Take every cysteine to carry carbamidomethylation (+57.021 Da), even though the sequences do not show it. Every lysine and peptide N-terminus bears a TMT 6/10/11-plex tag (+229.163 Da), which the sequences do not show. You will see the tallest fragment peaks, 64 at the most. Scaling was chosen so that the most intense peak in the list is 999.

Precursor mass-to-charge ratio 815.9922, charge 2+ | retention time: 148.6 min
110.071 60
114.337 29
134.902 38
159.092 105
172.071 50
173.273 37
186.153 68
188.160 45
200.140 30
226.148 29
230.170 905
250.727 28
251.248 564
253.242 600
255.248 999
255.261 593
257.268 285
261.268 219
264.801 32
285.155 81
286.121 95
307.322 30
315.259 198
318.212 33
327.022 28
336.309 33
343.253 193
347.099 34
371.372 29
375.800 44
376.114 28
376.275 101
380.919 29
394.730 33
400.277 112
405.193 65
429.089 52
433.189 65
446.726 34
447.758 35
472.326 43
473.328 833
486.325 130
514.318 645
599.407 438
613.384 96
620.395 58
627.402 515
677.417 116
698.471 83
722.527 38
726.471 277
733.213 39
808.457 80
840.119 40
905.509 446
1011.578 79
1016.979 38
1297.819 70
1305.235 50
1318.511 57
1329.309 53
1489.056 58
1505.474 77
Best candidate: IGNIVPMGFPK [99%]
Mods: only the fixed ones
Molecular formula: C71[13C]8H129N15[15N]2O17S
Theoretical neutral mass: 1629.9682 Da
Precursor mass error: +1.0 ppm
Share of listed intensity explained: 52%
Backbone bonds with an ion: 10 of 10
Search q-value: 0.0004
From protein: Cytochrome P450, family 2, subfamily AD, polypeptide 3 (A0A3Q2DMK4)
Peak annotations: y1 376.28; y2 473.33; y3 620.40; y4 677.42; y5 808.46; y6 905.51; b1 343.25; b2 400.28; b3 514.32; b4 627.40; b5 726.47; b8 1011.58; a1 315.26; a3 486.33; a4 599.41; a5 698.47; internal-GNI 285.16; internal-PMG 286.12; internal-PMGF 433.19; whole tag 230.17

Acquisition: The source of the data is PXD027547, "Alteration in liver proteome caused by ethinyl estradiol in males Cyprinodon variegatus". Material from Cyprinodon variegatus was analysed. Experimental condition: run type: fraction series; material: liver; sex: male; TMT mix: 5 ethinyl estradiol 100 ng/L pools and 5 solvent control (DMSO) pools; time: 7 days exposure. The proteins underwent trypsin digestion. Spectra from LTQ Orbitrap Elite.